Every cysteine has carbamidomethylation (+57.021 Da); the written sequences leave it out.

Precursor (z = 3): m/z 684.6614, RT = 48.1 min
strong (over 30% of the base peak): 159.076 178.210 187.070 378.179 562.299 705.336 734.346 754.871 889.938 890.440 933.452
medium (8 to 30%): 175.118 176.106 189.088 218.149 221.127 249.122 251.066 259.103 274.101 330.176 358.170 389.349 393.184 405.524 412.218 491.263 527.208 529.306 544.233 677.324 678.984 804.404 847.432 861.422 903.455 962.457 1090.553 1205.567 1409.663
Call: DASGNVVGFDKDIGDALCAK
Assignment confidence: 99%
Alternative assignments: none in contention
Elemental formula: C86H138N24O32S | Theoretical neutral mass: 2050.9630 Da | Precursor mass error: -0.3 ppm | Precursor neutral mass: 2050.962 Da
Peak annotations:
y2 218.149
y3 378.179
y4 491.263
y5 562.299
y6 677.324
y7 734.346
y8 847.432
y9 962.457
y10 1090.553
y11 1205.567
y13 1409.663
y13++ 705.336
y14++ 754.871
y15++ 804.404
y16++ 861.422
y17++ 889.938
y18++ 933.452
b2 187.070
b3 274.101
b6 544.233
b6-NH3 527.208
a2 159.076
p-NH3+++ 678.984
internal SGN 259.103
internal SGNV 358.170
y17++ isotope 890.440

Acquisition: Proteolysis was carried out with trypsin. Which instrument and fragmentation? Orbitrap Fusion Lumos and HCD.